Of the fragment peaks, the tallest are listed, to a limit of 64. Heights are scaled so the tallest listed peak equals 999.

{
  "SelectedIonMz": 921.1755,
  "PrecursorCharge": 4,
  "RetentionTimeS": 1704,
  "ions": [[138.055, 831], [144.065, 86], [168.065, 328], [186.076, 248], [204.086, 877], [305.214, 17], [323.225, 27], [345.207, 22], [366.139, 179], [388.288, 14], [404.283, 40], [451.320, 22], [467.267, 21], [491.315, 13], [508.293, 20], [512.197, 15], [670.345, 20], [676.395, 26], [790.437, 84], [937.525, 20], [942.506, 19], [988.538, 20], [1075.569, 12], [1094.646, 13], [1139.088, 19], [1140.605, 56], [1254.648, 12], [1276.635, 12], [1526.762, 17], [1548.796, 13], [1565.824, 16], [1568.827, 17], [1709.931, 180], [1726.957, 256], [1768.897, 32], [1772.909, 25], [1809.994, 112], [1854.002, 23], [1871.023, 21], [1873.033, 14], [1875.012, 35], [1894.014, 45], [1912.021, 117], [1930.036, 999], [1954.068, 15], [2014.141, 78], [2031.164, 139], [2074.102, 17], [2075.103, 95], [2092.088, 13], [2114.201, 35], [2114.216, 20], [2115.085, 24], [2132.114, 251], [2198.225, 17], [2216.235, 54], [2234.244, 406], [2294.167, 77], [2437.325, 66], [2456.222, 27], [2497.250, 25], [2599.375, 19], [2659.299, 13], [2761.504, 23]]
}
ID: (tmtpro)-VSGQNPTSSNK(tmtpro), glycosylated (about 1955 Da of glycan, composition uncertain) - 0.90
Precursor neutral mass: 3680.673 Da
Matched peaks:
451.32 y1
937.53 y6
404.28 b1
491.32 b2
676.40 b4
790.44 b5
988.54 b7
1075.57 b8
1276.64 b10
138.06 oxonium HexNAc fragment
144.07 oxonium HexNAc fragment
168.07 oxonium HexNAc-2H2O
186.08 oxonium HexNAc-H2O
204.09 oxonium HexNAc
366.14 oxonium HexHexNAc
1726.96 Y0
1930.04 Y1
305.21 tag ion

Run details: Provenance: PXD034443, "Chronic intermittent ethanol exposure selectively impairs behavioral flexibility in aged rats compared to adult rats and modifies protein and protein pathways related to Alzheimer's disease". Material from Rattus norvegicus was analysed. Conditions of this sample: material: hippocampus; time: aged (70 weeks old at start); tmt mix: ethanol gavage and water gavage rats; fraction: 1. The proteins had been digested by trypsin. Source instrument: Q Exactive HF.